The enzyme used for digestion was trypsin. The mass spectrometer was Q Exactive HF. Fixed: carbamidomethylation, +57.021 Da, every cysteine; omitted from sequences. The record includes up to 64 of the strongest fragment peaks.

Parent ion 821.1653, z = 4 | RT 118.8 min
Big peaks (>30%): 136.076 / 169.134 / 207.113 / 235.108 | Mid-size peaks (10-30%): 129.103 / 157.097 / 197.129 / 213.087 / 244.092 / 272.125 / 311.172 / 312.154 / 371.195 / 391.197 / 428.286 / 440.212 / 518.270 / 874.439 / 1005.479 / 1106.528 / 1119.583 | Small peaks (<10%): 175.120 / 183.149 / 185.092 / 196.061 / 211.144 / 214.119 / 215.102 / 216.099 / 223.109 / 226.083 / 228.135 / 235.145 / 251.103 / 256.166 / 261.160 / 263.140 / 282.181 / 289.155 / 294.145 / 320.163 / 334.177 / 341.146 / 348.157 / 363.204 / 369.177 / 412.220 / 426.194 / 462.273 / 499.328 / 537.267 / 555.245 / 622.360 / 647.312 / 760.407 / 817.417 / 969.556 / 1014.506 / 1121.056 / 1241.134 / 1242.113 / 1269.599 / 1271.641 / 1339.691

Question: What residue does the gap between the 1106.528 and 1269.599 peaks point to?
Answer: Observed 163.071, residue mass 163.063, matched to tyrosine (Y).

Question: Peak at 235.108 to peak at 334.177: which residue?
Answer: Spacing 99.069 -> valine (V), residue mass 99.068.

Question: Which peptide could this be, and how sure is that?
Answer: AYVGVDPVNEPIPVRPTAHYTMGGIETNQR (confidence 0.99)

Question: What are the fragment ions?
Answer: 207.113 -> a2; 136.076 -> Imm-Y; 235.108 -> b2; 169.134 -> PV-CO internal; 874.439 -> y8; 1106.528 -> y10; 311.172 -> PVN internal; 1119.583 -> y20++; 1005.479 -> y9; 197.129 -> PV internal; 440.212 -> PVNE internal; 391.197 -> b4; 371.195 -> VGVD internal; 518.270 -> y4; 157.097 -> VG internal; 129.103 -> VG-CO internal; 213.087 -> DP internal; 244.092 -> NE internal; 312.154 -> VDP internal; 272.125 -> GVD internal; 175.120 -> y1; 183.149 -> PI-CO internal; 211.144 -> PI internal; 185.092 -> DP-CO internal; 1269.599 -> y11; 817.417 -> y7; 1014.506 -> y18++; 228.135 -> GGI internal; 647.312 -> y5; 363.204 -> a4; 235.145 -> YV-CO internal; 341.146 -> NEP internal; 256.166 -> VGV internal; 369.177 -> GVDP internal; 334.177 -> b3; 226.083 -> NE-H2O internal; 320.163 -> YVG internal; 214.119 -> VN internal; 216.099 -> TN internal; 537.267 -> PVNEP internal; 263.140 -> YV internal; 215.102 -> VD internal